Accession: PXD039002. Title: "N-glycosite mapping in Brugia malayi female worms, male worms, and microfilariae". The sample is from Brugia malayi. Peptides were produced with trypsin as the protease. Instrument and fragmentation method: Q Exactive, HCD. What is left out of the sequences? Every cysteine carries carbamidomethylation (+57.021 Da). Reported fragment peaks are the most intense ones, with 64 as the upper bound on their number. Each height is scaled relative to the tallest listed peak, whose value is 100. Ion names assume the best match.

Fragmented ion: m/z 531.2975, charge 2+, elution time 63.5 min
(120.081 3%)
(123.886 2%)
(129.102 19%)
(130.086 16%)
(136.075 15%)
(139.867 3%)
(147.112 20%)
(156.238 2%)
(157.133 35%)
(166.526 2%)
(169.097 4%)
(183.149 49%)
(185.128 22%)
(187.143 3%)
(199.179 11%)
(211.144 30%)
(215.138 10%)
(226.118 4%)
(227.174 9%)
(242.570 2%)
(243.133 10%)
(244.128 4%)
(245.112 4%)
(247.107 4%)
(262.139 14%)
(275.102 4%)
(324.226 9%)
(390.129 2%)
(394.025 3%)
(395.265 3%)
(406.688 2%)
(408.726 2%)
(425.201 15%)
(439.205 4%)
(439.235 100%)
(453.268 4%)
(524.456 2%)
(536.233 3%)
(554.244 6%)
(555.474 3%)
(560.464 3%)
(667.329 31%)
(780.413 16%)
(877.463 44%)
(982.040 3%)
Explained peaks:
* 129.102 = y1-H2O
* 130.086 = y1-NH3
* 136.075 = immonium Y
* 147.112 = y1
* 157.133 = a2
* 169.097 = int. AP
* 183.149 = int. PL-CO
* 185.128 = b2
* 199.179 = int. LL-CO
* 211.144 = int. PL
* 215.138 = int. LE-CO
* 227.174 = int. LL
* 243.133 = int. LE
* 244.128 = y2-H2O
* 245.112 = y2-NH3
* 262.139 = y2
* 324.226 = int. PLL
* 395.265 = b4
* 425.201 = y3
* 439.235 = y7++
* 453.268 = int. PLLE
* 536.233 = y4-H2O
* 554.244 = y4
* 667.329 = y5
* 780.413 = y6
* 877.463 = y7
Best match: IAPLLEYDK
Conf.: 99%
Lower-ranked matches: -
Molecular formula: C50H80N10O15; Bonds covered: 7 of 8; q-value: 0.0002; Organism: Brugia malayi